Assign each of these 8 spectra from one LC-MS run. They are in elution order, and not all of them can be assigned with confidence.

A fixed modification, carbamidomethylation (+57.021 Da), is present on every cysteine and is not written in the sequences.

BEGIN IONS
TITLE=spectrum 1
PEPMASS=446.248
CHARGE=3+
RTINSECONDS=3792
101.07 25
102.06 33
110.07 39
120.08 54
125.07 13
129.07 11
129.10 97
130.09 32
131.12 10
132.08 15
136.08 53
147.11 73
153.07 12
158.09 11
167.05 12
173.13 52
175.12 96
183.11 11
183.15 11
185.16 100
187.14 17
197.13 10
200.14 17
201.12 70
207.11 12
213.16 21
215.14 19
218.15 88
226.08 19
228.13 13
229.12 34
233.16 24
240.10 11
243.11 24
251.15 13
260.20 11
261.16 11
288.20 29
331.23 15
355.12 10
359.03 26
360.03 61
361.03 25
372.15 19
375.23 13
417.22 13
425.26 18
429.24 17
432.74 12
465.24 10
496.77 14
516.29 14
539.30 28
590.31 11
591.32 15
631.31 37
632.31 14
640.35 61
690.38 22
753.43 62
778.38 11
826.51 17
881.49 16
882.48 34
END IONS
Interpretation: VLNQQ[+0.9840]LTNHIR
How sure: tentative, 40%
Could also be: VLN[+0.9840]QQLTNHIR (speculative, 35%); VLNQ[+0.9840]QLTNHIR (speculative, 20%)
The site of the modification is ambiguous.
Peaks accounted for (best match):
| m/z | ion |
|---|---|
| 101.07 | imm Q |
| 110.07 | imm H |
| 158.09 | y1-NH3 |
| 175.12 | y1 |
| 185.16 | a2 |
| 213.16 | b2 |
| 288.20 | y2 |
| 372.15 | internal NQQ[+0.9840] |
| 425.26 | y3 |
| 432.74 | y7-H2O^2 |
| 496.77 | y8-H2O^2 |
| 539.30 | y4 |
| 640.35 | y5 |
| 753.43 | y6 |
| 882.48 | y7 |

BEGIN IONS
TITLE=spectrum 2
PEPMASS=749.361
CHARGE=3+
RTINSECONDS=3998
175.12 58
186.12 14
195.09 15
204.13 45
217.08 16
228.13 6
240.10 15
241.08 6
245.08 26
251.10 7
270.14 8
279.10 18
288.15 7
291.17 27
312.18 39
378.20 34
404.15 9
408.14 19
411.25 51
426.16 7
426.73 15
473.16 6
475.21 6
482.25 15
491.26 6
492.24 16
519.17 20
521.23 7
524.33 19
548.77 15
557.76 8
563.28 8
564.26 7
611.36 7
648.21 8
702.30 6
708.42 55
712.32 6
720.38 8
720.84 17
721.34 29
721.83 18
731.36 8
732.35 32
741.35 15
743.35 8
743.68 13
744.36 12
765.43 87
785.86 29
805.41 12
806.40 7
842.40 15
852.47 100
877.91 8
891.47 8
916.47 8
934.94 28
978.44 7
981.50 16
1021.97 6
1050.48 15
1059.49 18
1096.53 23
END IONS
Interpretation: RQ[+0.9840]AQQERDELADEIANSSGK
How sure: speculative, 30%
Could also be: RQAQQ[+0.9840]ERDELADEIANSSGK (speculative, 30%); RQAQ[+0.9840]QERDELADEIANSSGK (speculative, 25%); other (speculative, 15%)
The site of the modification is ambiguous.
Peaks accounted for (best match):
| m/z | ion |
|---|---|
| 186.12 | y2-H2O |
| 204.13 | y2 |
| 291.17 | y3 |
| 378.20 | y4 |
| 475.21 | y5-NH3 |
| 492.24 | y5 |
| 563.28 | y6 |
| 712.32 | b12-H2O^2 |
| 721.34 | b12^2 |
| 743.35 | p-H2O^3 |
| 743.68 | p-NH3^3 |
| 744.36 | y14-NH3^2 |
| 785.86 | b13^2 |
| 805.41 | y8 |
| 842.40 | b14^2 |
| 877.91 | b15^2 |
| 934.94 | b16^2 |
| 978.44 | b17^2 |
| 1021.97 | b18^2 |
| 1050.48 | b19^2 |

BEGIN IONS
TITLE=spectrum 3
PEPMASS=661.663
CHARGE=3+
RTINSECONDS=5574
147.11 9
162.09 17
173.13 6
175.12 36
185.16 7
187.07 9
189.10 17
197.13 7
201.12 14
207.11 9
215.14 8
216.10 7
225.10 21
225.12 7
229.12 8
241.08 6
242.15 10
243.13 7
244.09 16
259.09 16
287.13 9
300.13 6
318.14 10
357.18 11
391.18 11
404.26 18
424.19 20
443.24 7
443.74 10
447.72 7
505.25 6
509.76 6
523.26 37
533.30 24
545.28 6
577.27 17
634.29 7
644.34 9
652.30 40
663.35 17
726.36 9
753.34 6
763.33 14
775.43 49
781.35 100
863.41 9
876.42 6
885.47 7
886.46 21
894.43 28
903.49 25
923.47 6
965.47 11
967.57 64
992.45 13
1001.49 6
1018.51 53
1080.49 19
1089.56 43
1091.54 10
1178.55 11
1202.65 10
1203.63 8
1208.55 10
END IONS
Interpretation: HSQAVEELADQLEQ[+0.9840]TKR
How sure: firm, 99%
PTMs: deamidation on Q14 | Matched intensity: 76% | Stretches of unproven order: Q3-A4, L12-E13, T15-K16
Peaks accounted for:
| m/z | ion |
|---|---|
| 175.12 | y1 |
| 187.07 | internal AD |
| 201.12 | internal VE-CO |
| 215.14 | internal EL-CO |
| 216.10 | internal SQ |
| 225.10 | b2 |
| 225.12 | internal EL-H2O |
| 229.12 | internal VE |
| 241.08 | internal EE-H2O |
| 242.15 | internal QL |
| 243.13 | internal EL |
| 244.09 | internal DQ |
| 259.09 | internal EE |
| 287.13 | internal SQA |
| 318.14 | b6-NH3^2 |
| 357.18 | internal DQL |
| 391.18 | b7^2 |
| 404.26 | y3 |
| 424.19 | b4 |
| 443.24 | y7-H2O^2 |
| 443.74 | y7-NH3^2 |
| 447.72 | b8^2 |
| 505.25 | b5-H2O |
| 509.76 | y8^2 |
| 523.26 | b5 |
| 533.30 | y4 |
| 545.28 | y9^2 |
| 634.29 | b6-H2O |
| 644.34 | y5-H2O |
| 652.30 | b6 |
| 763.33 | b7-H2O |
| 775.43 | y6 |
| 781.35 | b7 |
| 876.42 | b8-H2O |
| 885.47 | y7-H2O |
| 886.46 | y7-NH3 |
| 894.43 | b8 |
| 903.49 | y7 |
| 923.47 | y16^2 |
| 965.47 | b9 |
| 1001.49 | y8-NH3 |
| 1018.51 | y8 |
| 1080.49 | b10 |
| 1089.56 | y9 |
| 1208.55 | b11 |

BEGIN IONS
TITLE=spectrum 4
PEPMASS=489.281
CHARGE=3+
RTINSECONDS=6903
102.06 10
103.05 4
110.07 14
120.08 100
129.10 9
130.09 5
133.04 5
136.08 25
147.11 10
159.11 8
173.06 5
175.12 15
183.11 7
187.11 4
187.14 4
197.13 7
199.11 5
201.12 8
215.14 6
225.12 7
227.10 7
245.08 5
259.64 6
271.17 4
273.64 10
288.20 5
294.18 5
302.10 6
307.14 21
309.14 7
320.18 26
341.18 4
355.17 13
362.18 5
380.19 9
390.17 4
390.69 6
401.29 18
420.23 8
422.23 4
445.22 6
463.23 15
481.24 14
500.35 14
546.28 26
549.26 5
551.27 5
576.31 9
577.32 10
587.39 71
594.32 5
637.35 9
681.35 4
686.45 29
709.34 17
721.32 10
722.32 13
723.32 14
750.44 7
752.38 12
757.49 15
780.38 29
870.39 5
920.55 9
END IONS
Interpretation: [+26.0157]-RHPEYAVSVLLR
How sure: good, 90%
PTMs: an acetaldehyde adduct on the N-terminus | Matched intensity: 52% | Stretches of unproven order: R1-H2, P3-E4
Peaks accounted for:
| m/z | ion |
|---|---|
| 102.06 | imm E |
| 110.07 | imm H |
| 136.08 | imm Y |
| 159.11 | internal VS-CO |
| 175.12 | y1 |
| 187.11 | internal VS |
| 199.11 | internal PE-CO |
| 227.10 | internal PE |
| 271.17 | y2-NH3 |
| 273.64 | b4^2 |
| 288.20 | y2 |
| 320.18 | b2 |
| 355.17 | b5^2 |
| 390.17 | internal PEY |
| 390.69 | b6^2 |
| 401.29 | y3 |
| 500.35 | y4 |
| 546.28 | b4 |
| 587.39 | y5 |
| 637.35 | b11-H2O^2 |
| 681.35 | a5 |
| 686.45 | y6 |
| 709.34 | b5 |
| 752.38 | a6 |
| 757.49 | y7 |
| 780.38 | b6 |
| 920.55 | y8 |

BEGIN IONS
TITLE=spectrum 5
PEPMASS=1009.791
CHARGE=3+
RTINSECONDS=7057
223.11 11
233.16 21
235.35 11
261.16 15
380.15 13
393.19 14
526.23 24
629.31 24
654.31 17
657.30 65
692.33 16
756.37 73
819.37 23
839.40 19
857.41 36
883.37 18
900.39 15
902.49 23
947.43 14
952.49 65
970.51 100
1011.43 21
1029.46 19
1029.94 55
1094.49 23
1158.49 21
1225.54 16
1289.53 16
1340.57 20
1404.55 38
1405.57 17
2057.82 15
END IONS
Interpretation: FLSN[+0.9840]GHVTIPGQQDKDMFQETMEAM[+15.9949]R
How sure: fair, 70%
Could also be: FLSN[+0.9840]GHVTIPGQQDKDMFQETM[+15.9949]EAMR (speculative, 15%); other (speculative, 15%)
The site of the modification is ambiguous.
Peaks accounted for (best match):
| m/z | ion |
|---|---|
| 233.16 | a2 |
| 261.16 | b2 |
| 393.19 | y3 |
| 526.23 | internal PGQQD |
| 629.31 | a6 |
| 657.30 | b6 |
| 756.37 | b7 |
| 819.37 | y7-CH4SO |
| 839.40 | b8-H2O |
| 857.41 | b8 |
| 883.37 | y7 |
| 947.43 | y8-CH4SO |
| 952.49 | b9-H2O |
| 970.51 | b9 |
| 1011.43 | y8 |
| 1029.46 | y17^2 |
| 1158.49 | y9 |
| 1225.54 | y10-CH4SO |
| 1289.53 | y10 |
| 1340.57 | y23^2 |
| 1404.55 | y11 |

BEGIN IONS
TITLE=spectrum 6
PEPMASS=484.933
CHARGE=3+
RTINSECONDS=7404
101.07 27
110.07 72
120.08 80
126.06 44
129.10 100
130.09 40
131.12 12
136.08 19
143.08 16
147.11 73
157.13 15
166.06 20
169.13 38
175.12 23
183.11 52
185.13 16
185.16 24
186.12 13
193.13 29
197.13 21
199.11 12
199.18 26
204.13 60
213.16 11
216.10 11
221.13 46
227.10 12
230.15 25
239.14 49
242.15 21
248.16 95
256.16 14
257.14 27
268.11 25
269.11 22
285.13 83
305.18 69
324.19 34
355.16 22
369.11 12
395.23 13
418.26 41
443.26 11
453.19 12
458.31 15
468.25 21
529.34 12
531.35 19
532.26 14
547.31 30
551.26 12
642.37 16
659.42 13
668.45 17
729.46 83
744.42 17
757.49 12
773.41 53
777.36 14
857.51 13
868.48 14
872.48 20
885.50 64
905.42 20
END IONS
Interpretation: no peptide assigned

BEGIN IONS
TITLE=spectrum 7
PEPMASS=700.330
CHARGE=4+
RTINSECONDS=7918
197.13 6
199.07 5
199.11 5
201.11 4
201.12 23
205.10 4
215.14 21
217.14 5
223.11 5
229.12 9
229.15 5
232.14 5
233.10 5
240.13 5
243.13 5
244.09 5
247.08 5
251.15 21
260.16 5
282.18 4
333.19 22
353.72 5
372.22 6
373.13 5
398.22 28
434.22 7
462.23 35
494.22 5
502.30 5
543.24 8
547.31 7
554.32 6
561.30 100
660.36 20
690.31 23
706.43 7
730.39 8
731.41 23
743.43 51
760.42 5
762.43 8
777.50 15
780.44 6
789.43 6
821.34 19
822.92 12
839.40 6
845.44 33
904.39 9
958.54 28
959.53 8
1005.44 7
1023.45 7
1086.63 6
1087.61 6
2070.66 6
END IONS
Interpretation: [+42.0106]-KQEDFMTTMDANEEKINAVVETGR
How sure: fair, 65%
Could also be: other (speculative, 35%)
Peaks accounted for:
| m/z | ion |
|---|---|
| 201.12 | internal VE-CO |
| 205.10 | internal MT-CO |
| 223.11 | y4-NH3^2 |
| 229.12 | internal VE |
| 232.14 | y2 |
| 233.10 | internal MT |
| 244.09 | internal NE |
| 247.08 | internal MD |
| 333.19 | y3 |
| 373.13 | internal QED |
| 462.23 | y4 |
| 543.24 | b4 |
| 561.30 | y5 |
| 660.36 | y6 |
| 690.31 | b5 |
| 731.41 | y7 |
| 821.34 | b6 |
| 822.92 | y15^2 |
| 845.44 | y8 |
| 904.39 | b7-H2O |
| 958.54 | y9 |
| 1005.44 | b8-H2O |
| 1023.45 | b8 |
| 1086.63 | y10 |

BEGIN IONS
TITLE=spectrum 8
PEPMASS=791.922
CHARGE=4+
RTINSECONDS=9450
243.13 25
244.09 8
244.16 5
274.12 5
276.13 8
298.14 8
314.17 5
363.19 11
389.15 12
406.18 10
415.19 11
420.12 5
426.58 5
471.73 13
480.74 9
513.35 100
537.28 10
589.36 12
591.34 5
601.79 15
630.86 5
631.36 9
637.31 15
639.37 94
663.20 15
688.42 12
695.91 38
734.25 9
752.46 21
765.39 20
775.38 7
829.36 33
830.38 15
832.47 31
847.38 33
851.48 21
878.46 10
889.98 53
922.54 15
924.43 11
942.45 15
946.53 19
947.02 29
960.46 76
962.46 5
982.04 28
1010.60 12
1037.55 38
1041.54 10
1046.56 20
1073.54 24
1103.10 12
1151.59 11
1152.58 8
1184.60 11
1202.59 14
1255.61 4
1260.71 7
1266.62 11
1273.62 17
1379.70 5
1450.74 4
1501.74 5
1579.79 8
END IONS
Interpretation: no reliable match

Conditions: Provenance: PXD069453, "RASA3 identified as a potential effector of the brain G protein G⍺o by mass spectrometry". Sample: Mus musculus. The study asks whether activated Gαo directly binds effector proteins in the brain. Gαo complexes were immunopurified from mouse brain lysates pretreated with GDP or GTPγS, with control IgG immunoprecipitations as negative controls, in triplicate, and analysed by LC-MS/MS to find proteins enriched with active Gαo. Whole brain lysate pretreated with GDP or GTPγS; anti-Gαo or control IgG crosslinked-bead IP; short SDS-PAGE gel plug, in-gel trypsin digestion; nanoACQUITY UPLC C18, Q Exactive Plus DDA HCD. The sample: material: whole brain lysate immunoprecipitate; treatment: anti-Gαo IP, GTPγS; dose: 100 µM nucleotide; extract: gel plug in-gel tryptic digest. Proteins were proteolysed with trypsin. Acquisition instrument: Q Exactive Plus.